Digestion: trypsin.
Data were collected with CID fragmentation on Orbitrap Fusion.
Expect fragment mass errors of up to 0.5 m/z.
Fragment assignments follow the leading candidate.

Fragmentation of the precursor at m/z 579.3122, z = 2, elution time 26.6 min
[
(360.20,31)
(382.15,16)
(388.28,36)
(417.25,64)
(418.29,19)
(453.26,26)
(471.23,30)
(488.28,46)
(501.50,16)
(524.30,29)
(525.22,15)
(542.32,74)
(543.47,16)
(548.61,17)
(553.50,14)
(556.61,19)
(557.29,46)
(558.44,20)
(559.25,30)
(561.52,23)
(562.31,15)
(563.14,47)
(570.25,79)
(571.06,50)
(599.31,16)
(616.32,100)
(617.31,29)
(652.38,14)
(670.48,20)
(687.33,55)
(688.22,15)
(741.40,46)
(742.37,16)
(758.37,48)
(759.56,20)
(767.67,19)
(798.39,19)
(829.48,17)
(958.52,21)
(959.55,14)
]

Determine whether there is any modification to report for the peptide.
No modification to report.

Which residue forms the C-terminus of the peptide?
Arginine, i.e. R.

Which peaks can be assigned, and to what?
- y8, 616.32
- precursor-18^2, 570.25
- b7, 542.32
- y5, 417.25
- y9, 687.33
- y10, 758.37
- y6, 488.28
- b10, 741.40
- y4, 360.20
- y7, 559.25
- b6, 471.23
- y8 13C, 617.31
- b7-18, 524.30
- b6-18, 453.26
- b9, 670.48
- y10 13C, 759.56
- b11, 798.39
- y5 13C, 418.29
- y11, 829.48
- y13^2, 501.50
- b10 13C, 742.37
- b7 13C, 543.47
- b8, 599.31
- b5-18, 382.15
- y9 13C, 688.22
- b9-18, 652.38

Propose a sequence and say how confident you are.
GVATAAAGAAGGGAR
Reliability: 99%

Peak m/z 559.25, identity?
m/z 559.25: y7, the last 7 residues (AAGGGAR), charge 1+.